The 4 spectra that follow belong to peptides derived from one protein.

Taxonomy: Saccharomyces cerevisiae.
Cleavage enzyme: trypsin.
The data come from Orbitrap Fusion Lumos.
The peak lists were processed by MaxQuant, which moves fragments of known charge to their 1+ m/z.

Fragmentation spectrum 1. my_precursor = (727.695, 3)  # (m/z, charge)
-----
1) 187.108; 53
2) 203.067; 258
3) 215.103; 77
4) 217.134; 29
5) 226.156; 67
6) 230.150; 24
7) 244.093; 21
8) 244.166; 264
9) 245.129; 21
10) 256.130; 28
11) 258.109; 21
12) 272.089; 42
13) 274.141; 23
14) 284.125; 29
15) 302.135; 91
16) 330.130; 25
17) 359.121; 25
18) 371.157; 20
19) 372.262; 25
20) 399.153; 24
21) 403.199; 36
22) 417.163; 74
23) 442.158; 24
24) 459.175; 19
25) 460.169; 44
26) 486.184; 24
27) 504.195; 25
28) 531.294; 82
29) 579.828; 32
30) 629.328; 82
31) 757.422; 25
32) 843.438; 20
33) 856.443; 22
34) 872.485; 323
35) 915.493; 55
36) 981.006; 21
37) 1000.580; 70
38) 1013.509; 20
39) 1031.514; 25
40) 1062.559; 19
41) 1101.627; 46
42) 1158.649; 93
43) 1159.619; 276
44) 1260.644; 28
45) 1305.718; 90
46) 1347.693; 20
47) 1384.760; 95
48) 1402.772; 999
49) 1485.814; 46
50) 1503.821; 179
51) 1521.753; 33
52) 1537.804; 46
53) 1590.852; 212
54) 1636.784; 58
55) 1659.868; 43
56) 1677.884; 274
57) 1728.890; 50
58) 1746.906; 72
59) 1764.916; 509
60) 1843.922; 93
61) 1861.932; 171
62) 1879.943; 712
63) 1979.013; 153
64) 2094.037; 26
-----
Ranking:
1. SDVDSSSTPFGTKPNTSTKPK - 99%
Matched peaks:
-----
1) 187.108; 53 internal DV-CO
2) 203.067; 258 b2
3) 215.103; 77 internal DV
4) 217.134; 29 internal PF-CO
5) 226.156; 67 y2-H2O
6) 230.150; 24 internal TK
7) 244.093; 21 unknown
8) 244.166; 264 y2
9) 245.129; 21 internal PF
10) 256.130; 28 unknown
11) 258.109; 21 unknown
12) 272.089; 42 unknown
13) 274.141; 23 a3
14) 284.125; 29 b3-H2O
15) 302.135; 91 b3
16) 330.130; 25 internal DVD
17) 359.121; 25 unknown
18) 371.157; 20 unknown
19) 372.262; 25 y3
20) 399.153; 24 b4-H2O
21) 403.199; 36 internal TPFG
22) 417.163; 74 b4
23) 442.158; 24 unknown
24) 459.175; 19 unknown
25) 460.169; 44 unknown
26) 486.184; 24 b5-H2O
27) 504.195; 25 b5
28) 531.294; 82 internal PFGTK
29) 579.828; 32 y11++
30) 629.328; 82 internal PNTSTK
31) 757.422; 25 y7-H2O
32) 843.438; 20 unknown
33) 856.443; 22 unknown
34) 872.485; 323 y8
35) 915.493; 55 unknown
36) 981.006; 21 y19-H2O++
37) 1000.580; 70 y9
38) 1013.509; 20 unknown
39) 1031.514; 25 unknown
40) 1062.559; 19 unknown
41) 1101.627; 46 y10
42) 1158.649; 93 y11
43) 1159.619; 276 unknown
44) 1260.644; 28 unknown
45) 1305.718; 90 y12
46) 1347.693; 20 unknown
47) 1384.760; 95 y13-H2O
48) 1402.772; 999 y13
49) 1485.814; 46 y14-H2O
50) 1503.821; 179 y14
51) 1521.753; 33 unknown
52) 1537.804; 46 unknown
53) 1590.852; 212 y15
54) 1636.784; 58 unknown
55) 1659.868; 43 y16-H2O
56) 1677.884; 274 y16
57) 1728.890; 50 unknown
58) 1746.906; 72 y17-H2O
59) 1764.916; 509 y17
60) 1843.922; 93 unknown
61) 1861.932; 171 y18-H2O
62) 1879.943; 712 y18
63) 1979.013; 153 y19
64) 2094.037; 26 y20
-----

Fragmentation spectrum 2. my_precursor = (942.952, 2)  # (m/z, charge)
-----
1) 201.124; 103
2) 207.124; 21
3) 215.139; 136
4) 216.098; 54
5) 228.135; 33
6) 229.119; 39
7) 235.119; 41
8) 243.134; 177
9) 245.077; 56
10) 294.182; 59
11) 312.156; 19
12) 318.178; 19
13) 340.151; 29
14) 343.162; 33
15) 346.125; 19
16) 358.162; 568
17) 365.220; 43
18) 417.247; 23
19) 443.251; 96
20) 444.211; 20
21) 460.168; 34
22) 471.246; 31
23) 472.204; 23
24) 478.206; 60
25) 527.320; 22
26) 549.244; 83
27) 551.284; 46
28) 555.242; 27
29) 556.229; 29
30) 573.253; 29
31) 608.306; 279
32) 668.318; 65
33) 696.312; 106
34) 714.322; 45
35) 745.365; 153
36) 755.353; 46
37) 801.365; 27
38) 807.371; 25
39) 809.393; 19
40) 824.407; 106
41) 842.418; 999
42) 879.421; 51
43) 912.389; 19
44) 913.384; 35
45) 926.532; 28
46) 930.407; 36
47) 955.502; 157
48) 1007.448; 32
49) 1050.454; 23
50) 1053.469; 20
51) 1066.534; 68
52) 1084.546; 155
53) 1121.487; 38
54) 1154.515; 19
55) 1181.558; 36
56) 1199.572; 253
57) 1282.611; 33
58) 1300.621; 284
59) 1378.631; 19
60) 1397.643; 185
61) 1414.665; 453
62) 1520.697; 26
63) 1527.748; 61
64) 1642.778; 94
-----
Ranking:
1. LEDINTDELPHGGEAFK - 99%
Matched peaks:
-----
1) 201.124; 103 internal DI-CO
2) 207.124; 21 internal PH-CO
3) 215.139; 136 a2
4) 216.098; 54 internal NT
5) 228.135; 33 internal IN
6) 229.119; 39 internal DI
7) 235.119; 41 internal PH
8) 243.134; 177 b2
9) 245.077; 56 internal ED
10) 294.182; 59 y2
11) 312.156; 19 unknown
12) 318.178; 19 unknown
13) 340.151; 29 b3-H2O
14) 343.162; 33 internal DIN
15) 346.125; 19 internal TDE
16) 358.162; 568 b3
17) 365.220; 43 y3
18) 417.247; 23 unknown
19) 443.251; 96 a4
20) 444.211; 20 internal DINT
21) 460.168; 34 internal NTDE
22) 471.246; 31 b4
23) 472.204; 23 internal EDIN
24) 478.206; 60 internal PHGGE
25) 527.320; 22 unknown
26) 549.244; 83 internal PHGGEA
27) 551.284; 46 y5
28) 555.242; 27 unknown
29) 556.229; 29 unknown
30) 573.253; 29 unknown
31) 608.306; 279 y6
32) 668.318; 65 unknown
33) 696.312; 106 unknown
34) 714.322; 45 unknown
35) 745.365; 153 y7
36) 755.353; 46 unknown
37) 801.365; 27 b7
38) 807.371; 25 unknown
39) 809.393; 19 unknown
40) 824.407; 106 y8-H2O
41) 842.418; 999 y8
42) 879.421; 51 unknown
43) 912.389; 19 b8-H2O
44) 913.384; 35 b8-NH3
45) 926.532; 28 unknown
46) 930.407; 36 b8
47) 955.502; 157 y9
48) 1007.448; 32 unknown
49) 1050.454; 23 unknown
50) 1053.469; 20 unknown
51) 1066.534; 68 y10-H2O
52) 1084.546; 155 y10
53) 1121.487; 38 unknown
54) 1154.515; 19 unknown
55) 1181.558; 36 y11-H2O
56) 1199.572; 253 y11
57) 1282.611; 33 y12-H2O
58) 1300.621; 284 y12
59) 1378.631; 19 unknown
60) 1397.643; 185 y13-NH3
61) 1414.665; 453 y13
62) 1520.697; 26 b14
63) 1527.748; 61 y14
64) 1642.778; 94 y15
-----

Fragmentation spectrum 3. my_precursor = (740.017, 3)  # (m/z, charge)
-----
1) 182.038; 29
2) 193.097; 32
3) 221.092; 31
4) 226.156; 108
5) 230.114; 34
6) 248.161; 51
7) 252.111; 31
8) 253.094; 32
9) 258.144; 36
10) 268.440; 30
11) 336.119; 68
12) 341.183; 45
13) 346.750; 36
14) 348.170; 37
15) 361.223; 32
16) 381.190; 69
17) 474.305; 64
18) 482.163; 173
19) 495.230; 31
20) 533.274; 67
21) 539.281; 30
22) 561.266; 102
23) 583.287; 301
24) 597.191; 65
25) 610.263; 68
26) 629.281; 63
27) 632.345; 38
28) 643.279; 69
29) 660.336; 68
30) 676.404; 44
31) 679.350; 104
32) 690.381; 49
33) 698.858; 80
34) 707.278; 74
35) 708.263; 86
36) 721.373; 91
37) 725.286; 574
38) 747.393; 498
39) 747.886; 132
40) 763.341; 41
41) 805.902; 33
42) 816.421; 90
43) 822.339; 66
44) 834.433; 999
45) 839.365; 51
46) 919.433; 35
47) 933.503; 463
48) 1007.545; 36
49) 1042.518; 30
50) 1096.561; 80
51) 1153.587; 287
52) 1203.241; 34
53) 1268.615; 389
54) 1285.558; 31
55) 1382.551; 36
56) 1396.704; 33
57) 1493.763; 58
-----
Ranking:
1. KDHNDDPKDGYVSGSEISVR - 99%
Matched peaks:
-----
1) 182.038; 29 unknown
2) 193.097; 32 internal GY-CO
3) 221.092; 31 internal GY
4) 226.156; 108 internal PK
5) 230.114; 34 unknown
6) 248.161; 51 unknown
7) 252.111; 31 internal HN
8) 253.094; 32 internal DH
9) 258.144; 36 unknown
10) 268.440; 30 unknown
11) 336.119; 68 internal DGY
12) 341.183; 45 internal DPK
13) 346.750; 36 unknown
14) 348.170; 37 unknown
15) 361.223; 32 y3
16) 381.190; 69 b3
17) 474.305; 64 y4
18) 482.163; 173 internal DHND
19) 495.230; 31 b4
20) 533.274; 67 unknown
21) 539.281; 30 unknown
22) 561.266; 102 internal PKDGY
23) 583.287; 301 unknown
24) 597.191; 65 unknown
25) 610.263; 68 b5
26) 629.281; 63 unknown
27) 632.345; 38 unknown
28) 643.279; 69 b11++
29) 660.336; 68 internal PKDGYV
30) 676.404; 44 unknown
31) 679.350; 104 unknown
32) 690.381; 49 y6
33) 698.858; 80 y13++
34) 707.278; 74 b6-H2O
35) 708.263; 86 b6-NH3
36) 721.373; 91 unknown
37) 725.286; 574 b6
38) 747.393; 498 y7
39) 747.886; 132 unknown
40) 763.341; 41 unknown
41) 805.902; 33 unknown
42) 816.421; 90 y8-H2O
43) 822.339; 66 b7
44) 834.433; 999 y8
45) 839.365; 51 unknown
46) 919.433; 35 y17++
47) 933.503; 463 y9
48) 1007.545; 36 unknown
49) 1042.518; 30 unknown
50) 1096.561; 80 y10
51) 1153.587; 287 y11
52) 1203.241; 34 unknown
53) 1268.615; 389 y12
54) 1285.558; 31 b11
55) 1382.551; 36 unknown
56) 1396.704; 33 y13
57) 1493.763; 58 y14
-----

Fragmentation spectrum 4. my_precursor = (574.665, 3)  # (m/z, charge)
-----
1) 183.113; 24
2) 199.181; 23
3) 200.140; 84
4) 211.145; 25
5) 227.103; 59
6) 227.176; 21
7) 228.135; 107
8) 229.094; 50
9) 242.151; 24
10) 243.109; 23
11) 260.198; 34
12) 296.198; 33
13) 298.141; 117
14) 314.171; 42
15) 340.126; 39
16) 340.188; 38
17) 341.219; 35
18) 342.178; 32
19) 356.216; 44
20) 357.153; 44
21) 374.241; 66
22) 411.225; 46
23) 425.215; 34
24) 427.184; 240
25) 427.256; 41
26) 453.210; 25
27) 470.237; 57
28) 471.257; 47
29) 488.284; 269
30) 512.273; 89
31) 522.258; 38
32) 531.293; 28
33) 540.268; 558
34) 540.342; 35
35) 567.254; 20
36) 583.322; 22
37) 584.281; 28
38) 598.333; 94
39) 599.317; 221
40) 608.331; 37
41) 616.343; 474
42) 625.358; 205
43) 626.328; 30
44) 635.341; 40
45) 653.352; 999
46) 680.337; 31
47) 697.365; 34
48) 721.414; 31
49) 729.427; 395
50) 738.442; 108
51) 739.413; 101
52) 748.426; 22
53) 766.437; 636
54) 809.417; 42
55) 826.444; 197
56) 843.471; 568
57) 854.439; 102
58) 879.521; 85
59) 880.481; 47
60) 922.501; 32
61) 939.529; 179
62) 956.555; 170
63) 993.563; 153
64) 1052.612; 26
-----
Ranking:
1. IPEAEILLNIQNNIK - 99%
Matched peaks:
-----
1) 183.113; 24 unknown
2) 199.181; 23 internal IL-CO
3) 200.140; 84 internal LN-CO
4) 211.145; 25 b2
5) 227.103; 59 internal PE
6) 227.176; 21 internal IL
7) 228.135; 107 internal LN
8) 229.094; 50 internal NN
9) 242.151; 24 internal IQ
10) 243.109; 23 internal QN
11) 260.198; 34 y2
12) 296.198; 33 unknown
13) 298.141; 117 internal PEA
14) 314.171; 42 internal AEI
15) 340.126; 39 unknown
16) 340.188; 38 b3
17) 341.219; 35 internal LLN
18) 342.178; 32 internal NNI
19) 356.216; 44 unknown
20) 357.153; 44 internal QNN
21) 374.241; 66 y3
22) 411.225; 46 b4
23) 425.215; 34 unknown
24) 427.184; 240 internal PEAE
25) 427.256; 41 internal AEIL
26) 453.210; 25 unknown
27) 470.237; 57 internal NIQN
28) 471.257; 47 y4-NH3
29) 488.284; 269 y4
30) 512.273; 89 a5
31) 522.258; 38 b5-H2O
32) 531.293; 28 unknown
33) 540.268; 558 b5
34) 540.342; 35 unknown
35) 567.254; 20 unknown
36) 583.322; 22 unknown
37) 584.281; 28 unknown
38) 598.333; 94 unknown
39) 599.317; 221 y5-NH3
40) 608.331; 37 unknown
41) 616.343; 474 y5
42) 625.358; 205 a6
43) 626.328; 30 unknown
44) 635.341; 40 b6-H2O
45) 653.352; 999 b6
46) 680.337; 31 unknown
47) 697.365; 34 unknown
48) 721.414; 31 unknown
49) 729.427; 395 y6
50) 738.442; 108 a7
51) 739.413; 101 unknown
52) 748.426; 22 b7-H2O
53) 766.437; 636 b7
54) 809.417; 42 unknown
55) 826.444; 197 y7-NH3
56) 843.471; 568 y7
57) 854.439; 102 unknown
58) 879.521; 85 b8
59) 880.481; 47 unknown
60) 922.501; 32 unknown
61) 939.529; 179 y8-NH3
62) 956.555; 170 y8
63) 993.563; 153 b9
64) 1052.612; 26 y9-NH3
-----

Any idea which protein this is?
Nucleoporin NUP159 (NUP159, P40477).

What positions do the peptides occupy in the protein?
SDVDSSSTPFGTKPNTSTKPK (680-700), KDHNDDPKDGYVSGSEISVR (928-947), LEDINTDELPHGGEAFK (1081-1097), IPEAEILLNIQNNIK (1263-1277).

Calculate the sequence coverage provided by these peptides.
73 of 1460 residues; coverage 5%.